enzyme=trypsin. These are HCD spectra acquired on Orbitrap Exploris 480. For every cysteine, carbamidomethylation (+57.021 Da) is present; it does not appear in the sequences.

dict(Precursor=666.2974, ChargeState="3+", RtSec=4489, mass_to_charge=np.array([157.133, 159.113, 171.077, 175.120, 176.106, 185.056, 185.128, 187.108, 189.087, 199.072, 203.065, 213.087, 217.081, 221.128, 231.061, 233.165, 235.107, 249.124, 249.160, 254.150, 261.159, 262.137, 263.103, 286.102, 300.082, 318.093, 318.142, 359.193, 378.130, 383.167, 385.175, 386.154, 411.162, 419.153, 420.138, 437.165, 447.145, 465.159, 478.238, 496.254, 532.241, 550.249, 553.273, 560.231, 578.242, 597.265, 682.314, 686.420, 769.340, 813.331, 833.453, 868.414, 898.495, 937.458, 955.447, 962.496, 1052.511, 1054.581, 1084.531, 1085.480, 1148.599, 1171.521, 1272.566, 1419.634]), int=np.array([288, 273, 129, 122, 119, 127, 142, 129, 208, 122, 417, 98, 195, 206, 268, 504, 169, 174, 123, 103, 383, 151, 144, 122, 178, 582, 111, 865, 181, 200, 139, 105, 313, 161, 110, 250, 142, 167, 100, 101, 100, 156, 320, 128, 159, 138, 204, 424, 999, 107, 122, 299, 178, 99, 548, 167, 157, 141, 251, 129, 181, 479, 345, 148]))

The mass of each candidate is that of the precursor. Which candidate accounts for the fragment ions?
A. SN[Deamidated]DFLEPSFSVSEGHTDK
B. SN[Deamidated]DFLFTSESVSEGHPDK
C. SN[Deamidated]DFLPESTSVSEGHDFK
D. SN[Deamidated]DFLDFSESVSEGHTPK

(B)
Matched b and y ions by option: 7 for A, 16 for B, 6 for C and 5 for D.

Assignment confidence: almost certain
What each peak is: 159.113 int SV-CO; 171.077 int TS-H2O; 185.056 b2-H2O; 187.108 int SV; 189.087 int TS; 199.072 int SE-H2O; 203.065 b2; 213.087 int PD; 217.081 int SE; 221.128 int FT-CO; 231.061 int N[Deamidated]D; 233.165 int FL-CO; 235.107 int DF-CO; 249.124 int FT; 261.159 int FL; 262.137 y2; 263.103 int DF; 300.082 b3-H2O; 318.093 b3; 359.193 y3; 378.130 int N[Deamidated]DF; 385.175 y7++; 411.162 int SEGH; 437.165 a4; 447.145 b4-H2O; 465.159 b4; 478.238 y4-H2O; 496.254 y4; 550.249 a5; 553.273 y5; 560.231 b5-H2O; 578.242 b5; 682.314 y6; 769.340 y7; 868.414 y8; 955.447 y9; 1171.521 y11; 1272.566 y12; 1419.634 y13